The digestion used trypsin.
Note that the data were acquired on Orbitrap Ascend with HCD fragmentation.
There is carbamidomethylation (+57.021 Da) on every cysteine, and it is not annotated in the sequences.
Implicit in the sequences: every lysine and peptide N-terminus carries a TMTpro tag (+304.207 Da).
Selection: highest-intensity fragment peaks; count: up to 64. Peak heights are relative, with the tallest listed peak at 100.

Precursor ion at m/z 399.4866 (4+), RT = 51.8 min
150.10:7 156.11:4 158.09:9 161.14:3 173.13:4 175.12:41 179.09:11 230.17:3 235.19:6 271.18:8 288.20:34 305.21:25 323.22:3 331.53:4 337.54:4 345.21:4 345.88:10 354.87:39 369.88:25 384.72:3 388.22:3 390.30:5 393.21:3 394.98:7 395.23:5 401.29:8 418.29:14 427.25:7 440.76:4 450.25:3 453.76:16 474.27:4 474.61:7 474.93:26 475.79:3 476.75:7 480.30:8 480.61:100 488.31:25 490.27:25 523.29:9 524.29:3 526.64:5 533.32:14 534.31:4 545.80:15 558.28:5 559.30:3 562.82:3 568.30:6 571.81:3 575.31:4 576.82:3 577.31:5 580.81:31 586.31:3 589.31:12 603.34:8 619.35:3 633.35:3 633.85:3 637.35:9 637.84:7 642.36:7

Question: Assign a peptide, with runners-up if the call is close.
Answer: LDRFRDSILR
P(correct): 99%
Alternatives: -

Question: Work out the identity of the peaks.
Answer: 158.09 y1-NH3, 175.12 y1, 271.18 y2-NH3, 288.20 y2, 305.21 intact tag, 331.53 b5+++, 345.21 b3++, 354.87 y8+++, 369.88 b6+++, 390.30 a1, 393.21 y9+++, 394.98 p-H2O++++, 395.23 p-NH3++++, 401.29 y3, 418.29 b1, 453.76 y7++, 474.27 b9+++, 488.31 y4, 523.29 y8-NH3++, 533.32 b2, 545.80 b6-NH3++, 580.81 y9-NH3++, 586.31 y5-NH3, 589.31 y9++, 603.34 y5

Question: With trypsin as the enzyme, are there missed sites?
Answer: No cut occurred after R3 and R5, so the count is 2.

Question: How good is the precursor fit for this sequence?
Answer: Calc. m/z 399.4892, error -6.4 ppm.